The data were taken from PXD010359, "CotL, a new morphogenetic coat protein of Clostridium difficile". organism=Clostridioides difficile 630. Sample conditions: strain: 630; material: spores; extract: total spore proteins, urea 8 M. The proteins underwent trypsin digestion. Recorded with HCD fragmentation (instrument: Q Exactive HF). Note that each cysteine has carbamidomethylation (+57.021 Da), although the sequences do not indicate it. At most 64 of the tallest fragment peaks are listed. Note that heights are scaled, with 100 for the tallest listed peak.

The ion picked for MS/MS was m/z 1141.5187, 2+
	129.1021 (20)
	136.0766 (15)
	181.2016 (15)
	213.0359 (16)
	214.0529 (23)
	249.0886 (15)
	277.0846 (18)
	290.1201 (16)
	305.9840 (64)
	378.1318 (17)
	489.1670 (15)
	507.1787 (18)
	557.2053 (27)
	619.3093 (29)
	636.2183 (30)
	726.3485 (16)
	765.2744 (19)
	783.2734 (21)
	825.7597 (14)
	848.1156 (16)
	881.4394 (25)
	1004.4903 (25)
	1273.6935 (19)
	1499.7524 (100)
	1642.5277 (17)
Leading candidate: TM[+15.9949]EEEFPEGLVFTHPEGGLF
Assignment confidence: 90%
Next best: nothing close
Molecular formula: C104H148N22O34S | Mass error: -0.9 ppm | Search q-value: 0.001 | Protein's organism: Clostridioides difficile | Cleavage: one end was not made by the enzyme | Order not shown by the fragments: T1-M2, P7-V11, F12-H14, P15-F20
Marked peaks: {"y6": 619.3093, "y9": 1004.4903, "y14": 1499.7524, "b2": 249.0886, "b3": 378.1318, "b4": 507.1787, "b5": 636.2183, "b6": 783.2734, "b4-H2O": 489.1670, "b6-H2O": 765.2744, "internal-M[+15.9949]E": 277.0846}